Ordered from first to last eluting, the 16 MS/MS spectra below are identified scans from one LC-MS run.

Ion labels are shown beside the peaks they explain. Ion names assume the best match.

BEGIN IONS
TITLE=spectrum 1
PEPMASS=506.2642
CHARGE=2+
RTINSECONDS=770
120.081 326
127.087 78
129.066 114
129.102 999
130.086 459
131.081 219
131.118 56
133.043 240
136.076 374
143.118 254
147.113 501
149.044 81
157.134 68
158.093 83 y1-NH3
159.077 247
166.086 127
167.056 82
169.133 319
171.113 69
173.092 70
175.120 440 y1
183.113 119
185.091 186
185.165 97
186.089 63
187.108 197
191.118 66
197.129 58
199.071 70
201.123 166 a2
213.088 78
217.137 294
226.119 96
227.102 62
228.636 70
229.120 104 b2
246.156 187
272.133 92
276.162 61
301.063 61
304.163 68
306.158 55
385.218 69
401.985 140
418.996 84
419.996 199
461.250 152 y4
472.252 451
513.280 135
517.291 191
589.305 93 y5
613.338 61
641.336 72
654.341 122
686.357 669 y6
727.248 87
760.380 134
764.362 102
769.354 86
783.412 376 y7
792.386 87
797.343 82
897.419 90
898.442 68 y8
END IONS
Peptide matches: {"IDPPQTGQR": "99%"}
Modified residues: none
Precursor mass error: -0.7 ppm
Intensity explained: 20%
Bond coverage: 6 of 8

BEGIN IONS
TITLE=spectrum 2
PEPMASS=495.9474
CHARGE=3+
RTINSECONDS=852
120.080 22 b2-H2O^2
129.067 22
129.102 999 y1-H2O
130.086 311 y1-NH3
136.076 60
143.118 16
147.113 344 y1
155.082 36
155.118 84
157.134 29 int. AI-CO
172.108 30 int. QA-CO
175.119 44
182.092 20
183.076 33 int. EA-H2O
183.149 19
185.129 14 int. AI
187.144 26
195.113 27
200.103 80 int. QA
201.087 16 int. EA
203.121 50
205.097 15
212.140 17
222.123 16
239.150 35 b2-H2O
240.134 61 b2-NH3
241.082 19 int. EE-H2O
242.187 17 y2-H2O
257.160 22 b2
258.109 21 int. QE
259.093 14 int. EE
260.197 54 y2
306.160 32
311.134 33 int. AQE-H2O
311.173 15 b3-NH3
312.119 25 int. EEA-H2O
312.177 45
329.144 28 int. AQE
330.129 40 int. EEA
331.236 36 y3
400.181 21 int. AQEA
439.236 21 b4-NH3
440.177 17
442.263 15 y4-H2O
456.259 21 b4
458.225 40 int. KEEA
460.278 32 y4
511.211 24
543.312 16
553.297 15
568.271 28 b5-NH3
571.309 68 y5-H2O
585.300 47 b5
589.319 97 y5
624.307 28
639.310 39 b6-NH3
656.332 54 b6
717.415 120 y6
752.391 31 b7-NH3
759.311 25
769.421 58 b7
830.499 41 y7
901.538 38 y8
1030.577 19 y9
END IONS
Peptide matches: {"KQAQEAIKEEALK": "99%"}
Modified residues: none
Precursor mass error: +0.3 ppm
Intensity explained: 83%
Bond coverage: 10 of 12

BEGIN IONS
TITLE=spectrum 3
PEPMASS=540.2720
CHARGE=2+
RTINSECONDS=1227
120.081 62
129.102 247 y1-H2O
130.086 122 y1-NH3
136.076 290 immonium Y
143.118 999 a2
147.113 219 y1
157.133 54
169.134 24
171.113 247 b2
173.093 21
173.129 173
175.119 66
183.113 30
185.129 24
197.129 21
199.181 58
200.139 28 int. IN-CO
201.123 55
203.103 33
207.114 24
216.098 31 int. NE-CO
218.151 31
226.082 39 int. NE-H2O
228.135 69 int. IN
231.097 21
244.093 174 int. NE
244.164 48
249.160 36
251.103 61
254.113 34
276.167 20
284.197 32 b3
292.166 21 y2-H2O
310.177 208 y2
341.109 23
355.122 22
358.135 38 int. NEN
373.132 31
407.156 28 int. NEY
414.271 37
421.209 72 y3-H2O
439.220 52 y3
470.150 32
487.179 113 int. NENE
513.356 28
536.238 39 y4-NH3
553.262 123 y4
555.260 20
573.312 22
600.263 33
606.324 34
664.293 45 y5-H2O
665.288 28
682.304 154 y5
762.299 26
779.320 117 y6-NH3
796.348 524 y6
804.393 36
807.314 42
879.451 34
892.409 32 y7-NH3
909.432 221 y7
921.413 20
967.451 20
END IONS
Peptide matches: {"GLINENEYK": "99%"}
Modified residues: none
Precursor mass error: -0.0 ppm
Intensity explained: 76%
Bond coverage: 7 of 8

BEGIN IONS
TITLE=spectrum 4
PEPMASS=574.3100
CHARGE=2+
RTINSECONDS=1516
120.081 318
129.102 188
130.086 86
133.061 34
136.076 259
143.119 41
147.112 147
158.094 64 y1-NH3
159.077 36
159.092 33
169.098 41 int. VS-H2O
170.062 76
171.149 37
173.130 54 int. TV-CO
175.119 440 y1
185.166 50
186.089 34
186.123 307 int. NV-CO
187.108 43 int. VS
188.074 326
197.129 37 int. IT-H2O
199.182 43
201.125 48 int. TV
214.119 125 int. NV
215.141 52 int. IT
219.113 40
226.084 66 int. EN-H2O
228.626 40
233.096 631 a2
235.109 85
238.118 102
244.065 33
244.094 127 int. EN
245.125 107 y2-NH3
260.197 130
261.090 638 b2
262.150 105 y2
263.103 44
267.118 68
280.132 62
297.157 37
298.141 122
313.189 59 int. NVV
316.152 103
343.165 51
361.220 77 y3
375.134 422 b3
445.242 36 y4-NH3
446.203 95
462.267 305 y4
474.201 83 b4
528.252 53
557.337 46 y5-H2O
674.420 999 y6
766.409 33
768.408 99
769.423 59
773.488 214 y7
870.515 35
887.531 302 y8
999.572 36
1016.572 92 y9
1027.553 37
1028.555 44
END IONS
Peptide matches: {"MENVVITVSR": "99%"}
Modified residues: none
Precursor mass error: -1.1 ppm
Intensity explained: 64%
Bond coverage: 8 of 9

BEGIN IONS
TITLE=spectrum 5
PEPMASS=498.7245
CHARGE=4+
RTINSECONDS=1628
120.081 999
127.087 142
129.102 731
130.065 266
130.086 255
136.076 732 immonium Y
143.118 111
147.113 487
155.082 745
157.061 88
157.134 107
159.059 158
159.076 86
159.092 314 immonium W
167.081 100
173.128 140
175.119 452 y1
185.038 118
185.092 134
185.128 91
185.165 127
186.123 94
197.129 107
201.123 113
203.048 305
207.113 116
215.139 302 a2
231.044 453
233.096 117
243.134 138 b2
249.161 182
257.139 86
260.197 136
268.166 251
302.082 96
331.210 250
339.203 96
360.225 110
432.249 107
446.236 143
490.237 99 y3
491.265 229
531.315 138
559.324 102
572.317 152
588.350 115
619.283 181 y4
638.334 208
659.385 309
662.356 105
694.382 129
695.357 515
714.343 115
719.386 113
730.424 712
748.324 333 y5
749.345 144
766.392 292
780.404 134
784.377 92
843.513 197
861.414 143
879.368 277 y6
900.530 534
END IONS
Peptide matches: {"LEMDYRPAHMEEWER": "90%"}
Modified residues: none
Precursor mass error: +1.2 ppm
Intensity explained: 19%
Bond coverage: 6 of 14

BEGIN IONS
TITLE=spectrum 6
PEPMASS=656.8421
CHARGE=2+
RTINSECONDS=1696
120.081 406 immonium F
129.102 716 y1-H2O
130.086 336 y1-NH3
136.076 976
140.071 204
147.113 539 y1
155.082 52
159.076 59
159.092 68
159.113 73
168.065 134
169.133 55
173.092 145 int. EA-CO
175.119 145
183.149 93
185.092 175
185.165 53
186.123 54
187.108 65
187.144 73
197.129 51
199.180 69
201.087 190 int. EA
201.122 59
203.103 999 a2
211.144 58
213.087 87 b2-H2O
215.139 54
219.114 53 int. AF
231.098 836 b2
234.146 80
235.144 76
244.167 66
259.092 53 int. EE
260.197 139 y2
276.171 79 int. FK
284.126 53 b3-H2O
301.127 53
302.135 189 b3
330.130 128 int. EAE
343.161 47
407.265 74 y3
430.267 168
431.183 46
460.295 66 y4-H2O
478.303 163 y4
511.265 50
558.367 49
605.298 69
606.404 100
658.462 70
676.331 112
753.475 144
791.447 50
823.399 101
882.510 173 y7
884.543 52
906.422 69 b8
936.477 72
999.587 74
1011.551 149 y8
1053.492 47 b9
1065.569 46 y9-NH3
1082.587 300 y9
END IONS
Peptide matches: {"TEAEEFKAFIK": "99%"}
Modified residues: none
Precursor mass error: -1.1 ppm
Intensity explained: 60%
Bond coverage: 7 of 10

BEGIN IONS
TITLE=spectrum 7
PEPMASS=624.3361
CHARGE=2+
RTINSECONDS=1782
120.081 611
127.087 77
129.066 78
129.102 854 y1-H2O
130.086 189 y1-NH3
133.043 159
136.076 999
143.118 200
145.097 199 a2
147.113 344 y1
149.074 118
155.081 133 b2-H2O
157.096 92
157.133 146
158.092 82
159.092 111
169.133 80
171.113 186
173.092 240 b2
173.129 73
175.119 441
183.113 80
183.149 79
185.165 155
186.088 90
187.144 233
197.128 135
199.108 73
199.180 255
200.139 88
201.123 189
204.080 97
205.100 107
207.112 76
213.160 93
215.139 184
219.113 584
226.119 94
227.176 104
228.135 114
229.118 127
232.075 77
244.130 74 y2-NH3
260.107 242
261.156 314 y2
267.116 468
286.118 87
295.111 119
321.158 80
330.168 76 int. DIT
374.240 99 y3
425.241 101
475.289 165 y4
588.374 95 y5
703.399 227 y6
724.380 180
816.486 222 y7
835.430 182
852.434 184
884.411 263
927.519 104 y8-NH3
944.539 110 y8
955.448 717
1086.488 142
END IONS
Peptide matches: {"ATMQIDITINK": "99%"}
Modified residues: none
Precursor mass error: -1.2 ppm
Intensity explained: 27%
Bond coverage: 9 of 10
Apparently also in the isolation window: YMAC(+57.02)C(+57.02)LLYR (2+, m/z 625.28): y1 175.119, b2 295.111, y5 724.380, y6 884.411, y7 955.448, y8 1086.488

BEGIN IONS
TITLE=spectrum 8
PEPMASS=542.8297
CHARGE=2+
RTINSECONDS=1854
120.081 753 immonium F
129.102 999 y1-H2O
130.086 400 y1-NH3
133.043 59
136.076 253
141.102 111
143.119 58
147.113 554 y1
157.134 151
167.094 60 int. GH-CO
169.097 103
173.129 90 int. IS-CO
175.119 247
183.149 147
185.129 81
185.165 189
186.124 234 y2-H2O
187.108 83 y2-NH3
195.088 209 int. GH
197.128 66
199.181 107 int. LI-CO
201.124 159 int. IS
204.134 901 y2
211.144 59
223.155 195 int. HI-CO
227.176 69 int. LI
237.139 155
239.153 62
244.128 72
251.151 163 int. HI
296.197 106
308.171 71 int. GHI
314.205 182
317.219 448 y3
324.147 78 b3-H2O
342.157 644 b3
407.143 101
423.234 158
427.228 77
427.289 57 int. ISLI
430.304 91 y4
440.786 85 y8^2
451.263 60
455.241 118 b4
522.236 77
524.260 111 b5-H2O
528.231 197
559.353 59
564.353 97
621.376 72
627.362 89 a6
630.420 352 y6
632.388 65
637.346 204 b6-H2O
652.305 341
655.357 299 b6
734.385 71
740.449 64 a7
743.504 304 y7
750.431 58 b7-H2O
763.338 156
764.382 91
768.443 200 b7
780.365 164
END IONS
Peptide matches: {"FGHISLILGK": "99%"}
Modified residues: none
Precursor mass error: +0.7 ppm
Intensity explained: 68%
Bond coverage: 7 of 9

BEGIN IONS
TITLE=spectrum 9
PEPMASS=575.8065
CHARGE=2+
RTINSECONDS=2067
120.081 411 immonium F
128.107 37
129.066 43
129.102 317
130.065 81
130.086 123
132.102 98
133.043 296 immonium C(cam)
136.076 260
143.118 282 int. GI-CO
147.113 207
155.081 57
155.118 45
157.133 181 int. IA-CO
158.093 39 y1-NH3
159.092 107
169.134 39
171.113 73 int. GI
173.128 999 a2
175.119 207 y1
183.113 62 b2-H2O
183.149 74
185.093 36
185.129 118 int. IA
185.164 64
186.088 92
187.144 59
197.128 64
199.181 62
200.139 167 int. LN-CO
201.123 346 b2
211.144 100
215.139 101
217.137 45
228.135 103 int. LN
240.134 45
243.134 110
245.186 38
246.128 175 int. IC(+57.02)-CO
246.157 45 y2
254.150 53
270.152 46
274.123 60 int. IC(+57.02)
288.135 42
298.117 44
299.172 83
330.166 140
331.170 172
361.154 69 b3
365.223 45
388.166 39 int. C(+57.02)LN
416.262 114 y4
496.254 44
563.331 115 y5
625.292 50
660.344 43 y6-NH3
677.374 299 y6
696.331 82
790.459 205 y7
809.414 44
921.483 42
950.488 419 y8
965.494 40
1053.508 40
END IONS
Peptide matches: {"SIC(+57.02)LNFGIAR": "99%"}
Modified residues: carbamidomethylation on C3
Precursor mass error: +1.7 ppm
Intensity explained: 60%
Bond coverage: 7 of 9

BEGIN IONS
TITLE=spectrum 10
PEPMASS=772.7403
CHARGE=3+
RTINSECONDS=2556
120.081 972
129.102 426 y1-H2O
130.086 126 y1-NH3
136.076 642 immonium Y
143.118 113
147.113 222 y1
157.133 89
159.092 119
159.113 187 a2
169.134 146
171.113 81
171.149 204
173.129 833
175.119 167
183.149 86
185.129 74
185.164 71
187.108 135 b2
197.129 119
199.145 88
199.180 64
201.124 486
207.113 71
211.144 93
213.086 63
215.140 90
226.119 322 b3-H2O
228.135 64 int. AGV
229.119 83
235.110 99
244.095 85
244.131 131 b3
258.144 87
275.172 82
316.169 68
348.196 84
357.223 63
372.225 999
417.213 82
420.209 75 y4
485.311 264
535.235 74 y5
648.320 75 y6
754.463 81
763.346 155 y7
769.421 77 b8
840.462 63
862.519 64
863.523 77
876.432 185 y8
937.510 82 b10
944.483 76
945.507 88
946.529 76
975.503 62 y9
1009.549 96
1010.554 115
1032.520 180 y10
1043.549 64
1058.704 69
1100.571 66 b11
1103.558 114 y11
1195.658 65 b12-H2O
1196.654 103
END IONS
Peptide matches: {"SVGIVANQPAYLAGVLDIDASDK": "99%"}
Modified residues: none
Precursor mass error: -0.8 ppm
Intensity explained: 33%
Bond coverage: 14 of 22

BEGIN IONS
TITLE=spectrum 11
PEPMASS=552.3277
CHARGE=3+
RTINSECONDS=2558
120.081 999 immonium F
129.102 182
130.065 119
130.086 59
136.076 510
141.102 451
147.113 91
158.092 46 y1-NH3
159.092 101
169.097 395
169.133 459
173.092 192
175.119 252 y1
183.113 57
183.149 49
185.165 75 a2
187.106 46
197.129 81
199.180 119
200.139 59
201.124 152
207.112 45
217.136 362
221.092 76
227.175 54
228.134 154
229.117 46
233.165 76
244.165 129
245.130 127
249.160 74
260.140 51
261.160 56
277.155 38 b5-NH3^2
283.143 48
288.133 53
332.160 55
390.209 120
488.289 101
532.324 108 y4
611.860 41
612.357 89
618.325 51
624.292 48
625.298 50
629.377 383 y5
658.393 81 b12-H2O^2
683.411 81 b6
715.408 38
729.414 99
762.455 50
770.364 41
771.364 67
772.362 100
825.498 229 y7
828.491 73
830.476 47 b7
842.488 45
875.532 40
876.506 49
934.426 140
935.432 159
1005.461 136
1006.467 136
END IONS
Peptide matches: {"VIKDNLFPVPPLFR": "90%"}
Modified residues: none
Precursor mass error: +0.4 ppm
Intensity explained: 27%
Bond coverage: 5 of 13

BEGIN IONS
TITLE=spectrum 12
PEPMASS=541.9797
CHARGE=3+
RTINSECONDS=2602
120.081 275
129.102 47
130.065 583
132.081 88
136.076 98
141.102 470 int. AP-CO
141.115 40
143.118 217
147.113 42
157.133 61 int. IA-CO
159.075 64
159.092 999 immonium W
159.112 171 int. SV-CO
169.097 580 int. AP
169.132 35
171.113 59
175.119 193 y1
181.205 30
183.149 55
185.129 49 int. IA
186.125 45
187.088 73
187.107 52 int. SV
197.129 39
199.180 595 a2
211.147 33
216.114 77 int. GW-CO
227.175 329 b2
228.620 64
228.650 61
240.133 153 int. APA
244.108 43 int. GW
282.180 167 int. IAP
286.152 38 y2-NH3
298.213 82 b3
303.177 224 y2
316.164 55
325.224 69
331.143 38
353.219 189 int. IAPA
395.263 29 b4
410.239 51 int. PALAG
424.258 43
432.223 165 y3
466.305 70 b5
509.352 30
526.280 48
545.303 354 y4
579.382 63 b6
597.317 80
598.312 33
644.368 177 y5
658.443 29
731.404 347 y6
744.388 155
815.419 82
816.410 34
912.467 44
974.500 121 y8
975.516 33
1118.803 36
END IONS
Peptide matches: {"IIAPALAGWSVLEQR": "99%"}
Modified residues: none
Precursor mass error: +1.7 ppm
Intensity explained: 68%
Bond coverage: 12 of 14

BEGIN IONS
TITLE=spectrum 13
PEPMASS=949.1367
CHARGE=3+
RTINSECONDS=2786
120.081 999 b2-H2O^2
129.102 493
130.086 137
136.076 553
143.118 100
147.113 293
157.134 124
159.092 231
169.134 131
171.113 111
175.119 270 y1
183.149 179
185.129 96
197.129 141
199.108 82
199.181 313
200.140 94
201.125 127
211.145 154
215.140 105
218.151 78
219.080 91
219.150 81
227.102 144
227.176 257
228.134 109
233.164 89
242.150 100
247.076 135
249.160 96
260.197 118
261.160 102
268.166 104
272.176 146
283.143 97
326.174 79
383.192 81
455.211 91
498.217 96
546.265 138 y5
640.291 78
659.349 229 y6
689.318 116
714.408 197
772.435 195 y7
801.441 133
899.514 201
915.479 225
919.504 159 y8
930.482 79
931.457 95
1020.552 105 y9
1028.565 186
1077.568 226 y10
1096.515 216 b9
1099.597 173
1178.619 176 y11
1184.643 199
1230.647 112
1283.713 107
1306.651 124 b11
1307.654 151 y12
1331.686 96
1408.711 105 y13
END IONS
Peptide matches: {"KQELFMGDFPLMTETGTFIINGAER": "99%"}
Modified residues: none
Precursor mass error: +2.0 ppm
Intensity explained: 29%
Bond coverage: 12 of 24

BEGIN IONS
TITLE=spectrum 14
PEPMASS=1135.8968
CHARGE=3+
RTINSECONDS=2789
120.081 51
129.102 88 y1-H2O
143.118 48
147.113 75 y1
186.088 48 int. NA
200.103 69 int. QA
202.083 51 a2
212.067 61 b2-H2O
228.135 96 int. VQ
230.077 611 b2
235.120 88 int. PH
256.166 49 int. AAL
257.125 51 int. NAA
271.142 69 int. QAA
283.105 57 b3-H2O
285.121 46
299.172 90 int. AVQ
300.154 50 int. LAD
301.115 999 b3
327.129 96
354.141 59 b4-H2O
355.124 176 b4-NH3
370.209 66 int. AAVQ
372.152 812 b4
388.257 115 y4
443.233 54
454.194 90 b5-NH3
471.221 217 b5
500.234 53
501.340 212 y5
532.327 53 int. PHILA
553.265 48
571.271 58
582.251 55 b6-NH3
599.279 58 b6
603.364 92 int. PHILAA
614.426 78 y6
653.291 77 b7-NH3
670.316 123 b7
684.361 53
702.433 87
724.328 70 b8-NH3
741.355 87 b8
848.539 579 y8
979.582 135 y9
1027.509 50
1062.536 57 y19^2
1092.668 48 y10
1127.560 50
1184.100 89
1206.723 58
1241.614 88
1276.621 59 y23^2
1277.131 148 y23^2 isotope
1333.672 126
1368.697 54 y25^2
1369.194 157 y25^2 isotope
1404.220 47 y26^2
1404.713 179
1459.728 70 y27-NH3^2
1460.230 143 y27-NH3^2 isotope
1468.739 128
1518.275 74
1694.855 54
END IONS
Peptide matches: {"DNAAVQAALADLEAAC(+57.02)KDENENLMPHILAAVK": "99%"}
Modified residues: carbamidomethylation on C16
Precursor mass error: -0.5 ppm
Intensity explained: 81%
Bond coverage: 16 of 31

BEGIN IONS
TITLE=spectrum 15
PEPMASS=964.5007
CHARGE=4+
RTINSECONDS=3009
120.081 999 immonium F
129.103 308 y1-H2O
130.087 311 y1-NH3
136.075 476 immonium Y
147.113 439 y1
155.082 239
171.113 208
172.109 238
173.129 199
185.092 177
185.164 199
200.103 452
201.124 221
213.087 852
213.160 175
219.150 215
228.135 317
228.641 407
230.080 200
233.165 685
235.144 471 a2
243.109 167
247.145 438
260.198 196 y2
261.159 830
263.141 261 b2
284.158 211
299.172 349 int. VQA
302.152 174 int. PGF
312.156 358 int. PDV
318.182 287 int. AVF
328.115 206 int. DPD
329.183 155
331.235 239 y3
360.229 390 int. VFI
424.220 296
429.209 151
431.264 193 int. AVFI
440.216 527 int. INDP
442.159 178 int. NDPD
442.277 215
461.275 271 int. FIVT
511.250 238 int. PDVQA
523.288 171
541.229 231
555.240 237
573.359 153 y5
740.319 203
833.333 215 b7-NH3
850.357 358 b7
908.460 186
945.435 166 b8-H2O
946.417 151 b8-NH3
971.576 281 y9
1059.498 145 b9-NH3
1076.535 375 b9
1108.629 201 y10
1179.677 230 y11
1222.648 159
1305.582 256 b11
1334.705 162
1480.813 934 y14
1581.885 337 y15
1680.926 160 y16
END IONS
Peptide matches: {"VYTDENQLINDPDVQAVFIVTPGFAHVDALLEAIK": "90%"}
Modified residues: none
Precursor mass error: -1.1 ppm
Intensity explained: 56%
Bond coverage: 14 of 34

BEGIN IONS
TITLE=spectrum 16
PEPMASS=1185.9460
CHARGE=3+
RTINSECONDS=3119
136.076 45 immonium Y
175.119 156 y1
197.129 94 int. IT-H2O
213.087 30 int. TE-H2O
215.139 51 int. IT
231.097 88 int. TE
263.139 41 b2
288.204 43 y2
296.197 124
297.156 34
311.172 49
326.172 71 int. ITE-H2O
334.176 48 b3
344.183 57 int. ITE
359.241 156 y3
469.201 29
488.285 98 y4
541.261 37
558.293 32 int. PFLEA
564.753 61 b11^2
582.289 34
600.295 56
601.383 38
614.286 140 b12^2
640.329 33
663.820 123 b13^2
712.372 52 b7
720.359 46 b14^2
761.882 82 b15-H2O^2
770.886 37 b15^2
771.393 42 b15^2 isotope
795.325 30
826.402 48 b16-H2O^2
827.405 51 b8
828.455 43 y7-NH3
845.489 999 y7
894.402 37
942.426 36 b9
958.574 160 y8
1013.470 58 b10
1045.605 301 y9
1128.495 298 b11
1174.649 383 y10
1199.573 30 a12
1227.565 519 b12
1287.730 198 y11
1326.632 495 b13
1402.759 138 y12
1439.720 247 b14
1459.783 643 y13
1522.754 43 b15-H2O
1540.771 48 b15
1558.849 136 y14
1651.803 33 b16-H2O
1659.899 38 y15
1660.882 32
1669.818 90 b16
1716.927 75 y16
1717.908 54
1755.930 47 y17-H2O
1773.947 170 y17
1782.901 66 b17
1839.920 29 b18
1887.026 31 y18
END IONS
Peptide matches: {"VYAVAAHDDADVVITEIGGTVGDIESLPFLEAIR": "99%"}
Modified residues: none
Precursor mass error: +0.5 ppm
Intensity explained: 92%
Bond coverage: 27 of 33

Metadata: Digestion of the proteins employed trypsin. The instrument was Q Exactive HF, and the fragmentation method was HCD.